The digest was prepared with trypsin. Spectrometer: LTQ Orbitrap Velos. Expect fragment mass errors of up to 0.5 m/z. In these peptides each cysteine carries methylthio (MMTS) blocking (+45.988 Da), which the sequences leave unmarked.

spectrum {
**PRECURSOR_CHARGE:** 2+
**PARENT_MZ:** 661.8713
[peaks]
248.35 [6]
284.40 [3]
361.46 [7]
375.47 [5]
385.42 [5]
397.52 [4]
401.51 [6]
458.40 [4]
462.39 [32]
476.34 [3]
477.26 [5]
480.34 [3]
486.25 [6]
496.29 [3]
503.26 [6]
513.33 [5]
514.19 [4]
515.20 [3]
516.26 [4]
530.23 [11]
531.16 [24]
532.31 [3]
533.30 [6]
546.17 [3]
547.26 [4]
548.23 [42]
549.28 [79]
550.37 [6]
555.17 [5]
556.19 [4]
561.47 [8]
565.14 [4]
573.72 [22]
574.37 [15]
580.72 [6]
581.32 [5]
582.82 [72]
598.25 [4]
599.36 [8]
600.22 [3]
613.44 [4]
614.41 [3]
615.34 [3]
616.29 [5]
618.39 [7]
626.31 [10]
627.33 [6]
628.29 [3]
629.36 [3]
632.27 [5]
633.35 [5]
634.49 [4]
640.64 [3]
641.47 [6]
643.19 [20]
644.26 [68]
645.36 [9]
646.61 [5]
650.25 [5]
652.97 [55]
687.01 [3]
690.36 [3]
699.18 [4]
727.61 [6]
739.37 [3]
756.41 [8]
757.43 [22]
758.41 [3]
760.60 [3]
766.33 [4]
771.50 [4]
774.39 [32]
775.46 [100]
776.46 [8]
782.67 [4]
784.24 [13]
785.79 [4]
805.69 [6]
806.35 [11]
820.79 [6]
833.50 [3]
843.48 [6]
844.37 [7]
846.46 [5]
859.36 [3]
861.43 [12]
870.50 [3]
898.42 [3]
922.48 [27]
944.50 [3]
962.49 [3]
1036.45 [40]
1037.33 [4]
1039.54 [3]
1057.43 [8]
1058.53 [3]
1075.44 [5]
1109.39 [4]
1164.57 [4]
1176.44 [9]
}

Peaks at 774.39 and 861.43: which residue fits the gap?
The separation is 87.04, consistent with serine (S) at residue mass 87.03.

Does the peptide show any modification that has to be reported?
Modifications to report: none.

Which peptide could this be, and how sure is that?
1) SAQNFIISTLTK - secure

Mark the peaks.
775.46 [y7] | 549.28 [y5] | 582.82 [y10(2+)] | 644.26 [b6-NH3] | 652.97 [prec-H2O(2+)] | 548.23 [b5] | 1036.45 [y9] | 774.39 [b7] | 462.39 [y4] | 922.48 [y8] | 531.16 [b5-NH3] | 573.72 [y10-H2O(2+)] | 757.43 [y7-H2O or b7-NH3] | 643.19 [b6-H2O] | 861.43 [b8] | 530.23 [b5-H2O] | 756.41 [b7-H2O] | 776.46 [y7 isotope] | 844.37 [b8-NH3] | 843.48 [b8-H2O] | 550.37 [y5 isotope] | 1164.57 [y10] | 1037.33 [y9 isotope] | 944.50 [b9-H2O] | 962.49 [b9]

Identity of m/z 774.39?
m/z 774.39 is b7: the first 7 residues (SAQNFII), charge 1+.

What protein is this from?
3'(2'),5'-bisphosphate nucleotidase 1 (BEMITA_LOCUS381, A0A9N9ZZ12), residues 52 to 63.

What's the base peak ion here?
The m/z 775.46 peak is y7, meaning the last 7 residues (IISTLTK), charge 1+.

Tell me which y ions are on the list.
y4, y5, y7, y8, y9 and y10.